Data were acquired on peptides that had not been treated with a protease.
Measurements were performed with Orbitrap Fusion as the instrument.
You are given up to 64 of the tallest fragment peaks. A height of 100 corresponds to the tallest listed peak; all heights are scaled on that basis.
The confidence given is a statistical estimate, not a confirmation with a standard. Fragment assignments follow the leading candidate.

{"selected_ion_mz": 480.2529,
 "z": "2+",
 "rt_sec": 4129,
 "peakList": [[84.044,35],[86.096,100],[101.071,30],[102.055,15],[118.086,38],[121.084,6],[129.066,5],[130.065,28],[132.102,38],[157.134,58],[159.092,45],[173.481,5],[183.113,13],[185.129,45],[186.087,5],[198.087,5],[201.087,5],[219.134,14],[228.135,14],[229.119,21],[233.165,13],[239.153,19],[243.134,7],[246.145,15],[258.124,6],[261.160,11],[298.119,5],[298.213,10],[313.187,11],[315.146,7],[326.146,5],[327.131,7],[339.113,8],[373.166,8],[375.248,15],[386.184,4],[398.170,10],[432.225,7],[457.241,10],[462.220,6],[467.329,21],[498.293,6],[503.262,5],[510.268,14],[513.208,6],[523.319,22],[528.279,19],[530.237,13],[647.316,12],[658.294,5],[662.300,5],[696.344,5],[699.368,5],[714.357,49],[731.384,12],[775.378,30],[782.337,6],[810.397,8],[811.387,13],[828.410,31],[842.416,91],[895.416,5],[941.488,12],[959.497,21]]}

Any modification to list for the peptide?
No modifications to list.

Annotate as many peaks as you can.
Q-NH3 immonium	84.044
L/I immonium	86.096
Q immonium	101.071
y1	118.086
a2	157.134
W immonium	159.092
b2	185.129
int(QG)	186.087
y2-H2O	228.135
y2-NH3	229.119
y2	246.145
int(AW)	258.124
b3	313.187
int(WQ)	315.146
int(AWQ)	386.184
y3	432.225
b5	457.241
y4	503.262
b6-H2O	510.268
b6	528.279
y6	647.316
b7-H2O	696.344
b7	714.357
y7	775.378
b8	842.416
precursor	959.497

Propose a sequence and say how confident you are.
#1 ALQGSAWQV (prob. 99%)

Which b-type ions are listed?
b2, b3, b5, b6, b7 and b8.

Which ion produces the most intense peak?
m/z 86.096, ion L/I immonium, the immonium ion of leucine or isoleucine.

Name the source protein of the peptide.
Ribosomal biogenesis protein LAS1L (LAS1L, Q9Y4W2), residues 632 to 640.